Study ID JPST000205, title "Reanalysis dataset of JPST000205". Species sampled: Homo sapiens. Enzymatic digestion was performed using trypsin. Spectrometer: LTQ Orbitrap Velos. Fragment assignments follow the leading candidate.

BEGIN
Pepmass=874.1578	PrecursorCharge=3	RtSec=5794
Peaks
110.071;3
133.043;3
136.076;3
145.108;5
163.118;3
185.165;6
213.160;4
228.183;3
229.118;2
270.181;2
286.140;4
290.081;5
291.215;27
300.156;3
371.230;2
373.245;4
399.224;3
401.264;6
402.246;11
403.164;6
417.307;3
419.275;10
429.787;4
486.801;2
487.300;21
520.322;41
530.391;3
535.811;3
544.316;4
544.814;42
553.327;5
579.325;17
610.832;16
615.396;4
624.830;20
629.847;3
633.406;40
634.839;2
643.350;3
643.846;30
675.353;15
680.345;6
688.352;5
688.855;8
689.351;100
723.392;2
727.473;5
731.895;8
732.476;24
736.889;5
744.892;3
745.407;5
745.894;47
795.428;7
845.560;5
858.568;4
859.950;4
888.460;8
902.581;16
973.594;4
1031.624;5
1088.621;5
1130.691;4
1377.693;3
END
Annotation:
  291.215 y1
  419.275 y2
  520.322 y3
  633.406 y4
  732.476 y5
  845.560 y6
  902.581 y7
  1031.624 y8
  1130.691 y9
  417.307 b1
  530.391 b2
  373.245 b5++
  858.568 b6
  429.787 b6++
  973.594 b7
  487.300 b7++
  1088.621 b8
  544.814 b8++
  624.830 b9++
  1377.693 b10
  689.351 b10++
  745.894 b11++
  795.428 b12++
  859.950 b13++
  888.460 b14++
  401.264 y2-H2O
  402.246 y2-NH3
  615.396 y4-H2O
  727.473 b5-H2O
  535.811 b8-H2O++
  680.345 b10-H2O++
  736.889 b11-H2O++
  185.165 internal-LV-CO
  213.160 internal-LV
  229.118 internal-ID
  270.181 internal-GLV
  286.140 internal-VEG
  290.081 internal-C(cam)E
  300.156 internal-EGL
  399.224 internal-LVEG
  403.164 internal-C(cam)EL
  133.043 immonium C(cam)
  145.108 intact tag
Top hit: (itraq4)-K(itraq4)LGGTIDDC(cam)ELVEGLVLTQK(itraq4) - confident
Mods: an iTRAQ 4-plex tag on the N-terminus, an iTRAQ 4-plex tag on K1, carbamidomethylation on C9 and an iTRAQ 4-plex tag on K20
Elemental formula: C106[13C]9H198N27[15N]3O36S
Monoisotopic mass: 2619.4519 Da
Explained intensity: 79%
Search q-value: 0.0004
Protein: T-complex protein 1 subunit delta (CCT4, P50991)
Neutral mass: 2619.452 Da
Order taken from the database: G3-T5